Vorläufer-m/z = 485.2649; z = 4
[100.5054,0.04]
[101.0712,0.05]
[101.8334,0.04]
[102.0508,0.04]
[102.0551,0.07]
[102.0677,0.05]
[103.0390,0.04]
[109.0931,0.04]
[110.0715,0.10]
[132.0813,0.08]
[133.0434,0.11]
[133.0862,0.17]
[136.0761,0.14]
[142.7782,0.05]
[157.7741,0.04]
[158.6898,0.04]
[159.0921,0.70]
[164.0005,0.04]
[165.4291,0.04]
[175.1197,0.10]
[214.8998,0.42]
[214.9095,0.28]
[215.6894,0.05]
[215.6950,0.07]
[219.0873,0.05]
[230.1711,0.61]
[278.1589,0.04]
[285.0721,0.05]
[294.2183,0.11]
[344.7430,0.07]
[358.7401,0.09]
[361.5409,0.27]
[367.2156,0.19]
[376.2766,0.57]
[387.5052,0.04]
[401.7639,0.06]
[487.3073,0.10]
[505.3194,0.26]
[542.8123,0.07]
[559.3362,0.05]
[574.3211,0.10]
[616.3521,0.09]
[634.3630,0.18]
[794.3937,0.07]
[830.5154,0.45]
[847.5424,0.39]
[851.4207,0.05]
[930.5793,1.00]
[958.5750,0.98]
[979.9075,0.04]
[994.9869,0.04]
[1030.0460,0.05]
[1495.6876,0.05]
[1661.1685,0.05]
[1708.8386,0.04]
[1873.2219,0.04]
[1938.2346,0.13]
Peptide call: [+229.1629]-K[+229.1629]ENQWC[+57.0215]EEK[+229.1629]
Reliability: 0.99
Modifications: a TMT 6/10/11-plex tag on the N-terminus, a TMT 6/10/11-plex tag on K1, carbamidomethylation on C6 and a TMT 6/10/11-plex tag on K9
Elemental formula: C76[13C]12H139N18[15N]3O25S
Precursor mass error: +1.0 ppm
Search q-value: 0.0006
Organism: Homo sapiens
Observed mass: 1937.030 Da
Order taken from the database: none
Fragment ions: 376.2766 y1, 505.3194 y2, 634.3630 y3, 794.3937 y4, 294.2183 b1++, 358.7401 b2++, 830.5154 b3, 958.5750 b4, 487.3073 y2-H2O, 616.3521 y3-H2O, 930.5793 a4, 101.0712 immonium Q, 102.0551 immonium E, 133.0434 immonium C(cam), 159.0921 immonium W, 230.1711 tag ion

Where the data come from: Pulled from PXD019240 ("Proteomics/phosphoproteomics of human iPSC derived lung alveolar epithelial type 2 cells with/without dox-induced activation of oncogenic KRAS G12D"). Derived from Homo sapiens. Recorded for this sample: strain: iPSC line with NKX2-1 GFP and SFTPC tdTomato reporters; material: iPSC-derived alveolar epithelial type 2 cells; genotype: doxycycline-inducible KRAS G12D in AAVS1; extract: whole proteome; tmt mix: doxycycline vs vehicle. The protease here was trypsin. The peptides were measured on Q Exactive HF-X. The software merged each recognised isotope cluster into one peak at charge 1.